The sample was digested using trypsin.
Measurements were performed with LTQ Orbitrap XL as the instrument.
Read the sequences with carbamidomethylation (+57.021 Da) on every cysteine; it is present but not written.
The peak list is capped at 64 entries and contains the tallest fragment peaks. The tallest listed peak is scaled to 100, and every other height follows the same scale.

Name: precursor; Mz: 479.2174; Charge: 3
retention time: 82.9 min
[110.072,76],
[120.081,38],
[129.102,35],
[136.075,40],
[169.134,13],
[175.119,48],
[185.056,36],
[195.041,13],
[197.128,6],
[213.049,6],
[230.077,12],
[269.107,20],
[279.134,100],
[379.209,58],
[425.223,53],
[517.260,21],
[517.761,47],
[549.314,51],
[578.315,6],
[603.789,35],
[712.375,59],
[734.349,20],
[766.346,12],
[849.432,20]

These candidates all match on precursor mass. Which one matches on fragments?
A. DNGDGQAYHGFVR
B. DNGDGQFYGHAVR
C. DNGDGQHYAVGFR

DNGDGQHYAVGFR (C). Matched fragment ions of the b and y series: 6 for A, 6 for B and 9 for C.

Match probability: 0.99
Ion assignments:
110.072 → Imm-H
712.375 → y6
379.209 → y3
425.223 → y7 2+
549.314 → y5
175.119 → y1
517.761 → y9 2+
136.075 → Imm-Y
120.081 → Imm-F
603.789 → y11 2+
849.432 → y7
230.077 → b2
213.049 → b2-NH3